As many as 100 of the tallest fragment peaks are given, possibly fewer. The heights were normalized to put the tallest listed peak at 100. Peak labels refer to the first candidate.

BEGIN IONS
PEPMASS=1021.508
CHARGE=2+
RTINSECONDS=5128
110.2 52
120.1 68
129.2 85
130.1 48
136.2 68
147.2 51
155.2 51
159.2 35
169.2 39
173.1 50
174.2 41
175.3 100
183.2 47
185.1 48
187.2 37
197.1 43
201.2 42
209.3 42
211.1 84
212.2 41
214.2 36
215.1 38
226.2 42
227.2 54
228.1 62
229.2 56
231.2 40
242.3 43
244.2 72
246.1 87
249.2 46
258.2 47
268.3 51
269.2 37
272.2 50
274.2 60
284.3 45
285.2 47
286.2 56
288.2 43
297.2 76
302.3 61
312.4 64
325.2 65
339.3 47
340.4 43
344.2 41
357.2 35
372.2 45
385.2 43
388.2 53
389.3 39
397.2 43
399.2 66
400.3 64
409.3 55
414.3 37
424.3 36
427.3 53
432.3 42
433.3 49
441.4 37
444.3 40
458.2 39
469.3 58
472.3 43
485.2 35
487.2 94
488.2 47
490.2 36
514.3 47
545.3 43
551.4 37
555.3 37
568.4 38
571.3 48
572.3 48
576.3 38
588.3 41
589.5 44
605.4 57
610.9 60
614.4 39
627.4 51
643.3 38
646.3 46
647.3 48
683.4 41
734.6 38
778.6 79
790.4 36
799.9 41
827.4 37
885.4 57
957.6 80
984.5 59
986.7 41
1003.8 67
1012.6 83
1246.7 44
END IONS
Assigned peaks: 175.3 y1 +R; 576.3 y4 +LQC[+57.0215]; 647.3 y5 +A; 885.4 y7 +TH; 984.5 y8 +V; 1246.7 y10 +FD; 286.2 b3 +[+42.0106]-VSG; 487.2 b5 +NS; 683.4 b7 +PV; 201.2 a2; 258.2 a3; 1012.6 p-H2O^2; 110.2 immonium H; 120.1 immonium F
Top candidate: [+42.0106]-VSGNSPVIFDVTHALQC[+57.0215]R
Confidence in the match: 0.90
Also possible: none close
Mods: acetylation on the N-terminus and carbamidomethylation on C17
Monoisotopic mass: 2041.0051 Da
Intensity explained: 16%
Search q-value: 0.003

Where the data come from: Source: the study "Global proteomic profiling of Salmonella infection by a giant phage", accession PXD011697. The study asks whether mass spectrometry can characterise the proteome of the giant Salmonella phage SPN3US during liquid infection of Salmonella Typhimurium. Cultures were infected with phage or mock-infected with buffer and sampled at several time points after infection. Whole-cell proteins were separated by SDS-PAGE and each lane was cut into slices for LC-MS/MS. Recorded for this sample: organism: Salmonella enterica serovar Typhimurium; material: cells; medium: M9CA medium with glucose. The digesting enzyme was trypsin. The instrument was Orbitrap Fusion Lumos. Low-resolution MS/MS; allow 0.5 m/z on fragment masses.